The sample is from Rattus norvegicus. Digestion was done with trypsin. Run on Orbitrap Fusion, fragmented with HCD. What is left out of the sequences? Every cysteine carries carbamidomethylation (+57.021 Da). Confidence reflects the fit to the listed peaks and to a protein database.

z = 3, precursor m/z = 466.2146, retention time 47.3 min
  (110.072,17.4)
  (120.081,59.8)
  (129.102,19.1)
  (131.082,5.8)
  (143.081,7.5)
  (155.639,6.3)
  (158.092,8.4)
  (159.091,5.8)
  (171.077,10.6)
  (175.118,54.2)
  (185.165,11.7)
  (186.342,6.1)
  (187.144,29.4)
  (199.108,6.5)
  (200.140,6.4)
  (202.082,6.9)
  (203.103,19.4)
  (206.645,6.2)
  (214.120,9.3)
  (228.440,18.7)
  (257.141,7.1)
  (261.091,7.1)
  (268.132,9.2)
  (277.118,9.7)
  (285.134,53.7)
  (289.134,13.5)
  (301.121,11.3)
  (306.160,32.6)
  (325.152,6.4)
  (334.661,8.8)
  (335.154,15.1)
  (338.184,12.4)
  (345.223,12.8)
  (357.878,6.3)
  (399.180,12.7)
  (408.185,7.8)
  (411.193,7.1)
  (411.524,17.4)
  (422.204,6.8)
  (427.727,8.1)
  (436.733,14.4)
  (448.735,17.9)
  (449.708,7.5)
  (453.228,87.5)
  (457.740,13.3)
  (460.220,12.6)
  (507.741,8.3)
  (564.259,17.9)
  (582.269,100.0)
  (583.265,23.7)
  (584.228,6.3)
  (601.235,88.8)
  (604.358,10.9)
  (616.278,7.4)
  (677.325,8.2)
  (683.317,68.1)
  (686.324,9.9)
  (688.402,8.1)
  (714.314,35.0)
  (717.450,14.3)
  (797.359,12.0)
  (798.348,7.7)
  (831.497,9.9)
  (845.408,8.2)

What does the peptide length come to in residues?
11 amino acid residues.

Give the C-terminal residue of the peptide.
Arginine (R)

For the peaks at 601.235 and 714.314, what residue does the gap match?
The interval measures 113.079 and matches leucine or isoleucine (L/I), residue mass 113.084.

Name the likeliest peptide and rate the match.
FHNSDLTEFMR, 0.99

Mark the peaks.
mz,ion
582.269,y4
601.235,b5
453.228,y3
683.317,y5
120.081,imm(F)
175.118,y1
285.134,b2
714.314,b6
306.160,y2
564.259,y4-H2O
110.072,imm(H)
289.134,y2-NH3
399.180,b3
797.359,b7-H2O
301.121,b5++
686.324,a6
277.118,internal-EF
158.092,y1-NH3
408.185,b7++
798.348,b7-NH3
616.278,y10-H2O++
257.141,a2
202.082,internal-NS

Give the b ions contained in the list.
b2, b3, b5, b6 and b7.

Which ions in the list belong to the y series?
y1, y2, y3, y4 and y5.

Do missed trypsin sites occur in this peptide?
None.

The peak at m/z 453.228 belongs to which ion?
m/z 453.228, ion y3, the last 3 residues (FMR), charge 1+.